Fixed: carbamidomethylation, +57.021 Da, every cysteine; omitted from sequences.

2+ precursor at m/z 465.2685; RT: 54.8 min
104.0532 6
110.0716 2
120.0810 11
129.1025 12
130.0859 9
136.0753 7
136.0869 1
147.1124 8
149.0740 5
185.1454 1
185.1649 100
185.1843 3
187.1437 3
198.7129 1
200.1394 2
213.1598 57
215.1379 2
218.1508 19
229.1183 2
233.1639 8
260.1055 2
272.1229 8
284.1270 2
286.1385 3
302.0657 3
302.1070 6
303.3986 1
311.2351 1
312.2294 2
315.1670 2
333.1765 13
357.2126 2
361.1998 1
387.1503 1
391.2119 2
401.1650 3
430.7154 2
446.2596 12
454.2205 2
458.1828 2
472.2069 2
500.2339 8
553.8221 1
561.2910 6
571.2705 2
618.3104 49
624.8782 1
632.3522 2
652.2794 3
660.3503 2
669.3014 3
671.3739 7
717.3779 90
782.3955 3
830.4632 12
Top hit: VLVGDIDAK
Probability correct: 99%
PTMs: none | Elemental formula: C41H72N10O14 | Error: -0.5 ppm | Share of listed intensity explained: 78% | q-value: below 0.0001 | Organism: Liquorilactobacillus hordei | Residues the ladder does not order: none
Labelled peaks: y1 147.1124; y2 218.1508; y3 333.1765; y4 446.2596; y5 561.2910; y6 618.3104; y7 717.3779; y8 830.4632; b2 213.1598; b3 312.2294; y1-H2O 129.1025; y1-NH3 130.0859; y2-H2O 200.1394; y3-H2O 315.1670; a2 185.1649; int. DI 229.1183; int. VGD 272.1229; int. GDI 286.1385; int. GDID 401.1650

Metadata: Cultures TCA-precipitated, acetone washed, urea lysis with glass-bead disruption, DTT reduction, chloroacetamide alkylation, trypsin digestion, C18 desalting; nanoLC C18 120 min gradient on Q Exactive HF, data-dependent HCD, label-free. Protein cleavage by trypsin. Measured on Q Exactive HF (HCD).